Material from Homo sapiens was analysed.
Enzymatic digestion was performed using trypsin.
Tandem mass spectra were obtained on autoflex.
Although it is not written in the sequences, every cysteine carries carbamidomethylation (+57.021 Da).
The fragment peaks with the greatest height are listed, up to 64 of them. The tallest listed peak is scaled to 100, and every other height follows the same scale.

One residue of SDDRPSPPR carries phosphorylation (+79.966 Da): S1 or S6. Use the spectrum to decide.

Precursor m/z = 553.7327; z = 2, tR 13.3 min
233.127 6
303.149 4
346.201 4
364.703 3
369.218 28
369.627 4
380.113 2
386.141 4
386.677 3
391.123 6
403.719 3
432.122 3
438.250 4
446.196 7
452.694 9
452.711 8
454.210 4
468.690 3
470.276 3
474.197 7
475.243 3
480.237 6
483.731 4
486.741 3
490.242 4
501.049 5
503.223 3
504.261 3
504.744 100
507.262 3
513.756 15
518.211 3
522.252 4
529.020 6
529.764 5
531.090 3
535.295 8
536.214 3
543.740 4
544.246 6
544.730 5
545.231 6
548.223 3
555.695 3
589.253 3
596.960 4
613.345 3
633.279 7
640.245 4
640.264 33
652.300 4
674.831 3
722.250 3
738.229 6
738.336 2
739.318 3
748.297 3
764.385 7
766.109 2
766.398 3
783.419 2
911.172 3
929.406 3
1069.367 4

The site is S6: SDDRPS(ph)PPR. When tested against y(7)++ at 452.711, b(4) at 474.197 and y(5) at 633.279, the placement at S6 holds and the placement at S1 does not.

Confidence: confident
Peak annotations: 504.744 (p-H3PO4++), 640.264 (b(6)-H3PO4), 369.218 (y(3)), 535.295 (y(5)-H3PO4), 452.711 (y(7)++), 474.197 (b(4)), 633.279 (y(5)), 545.231 (p-NH3++), 544.730 (p-H2O++), 438.250 (y(4)-H3PO4), 346.201 (y(6)-H3PO4++), 369.627 (b(6)++), 403.719 (y(7)-H3PO4++), 386.677 (y(6)-NH3++), 518.211 (y(4)-H2O), 536.214 (y(4))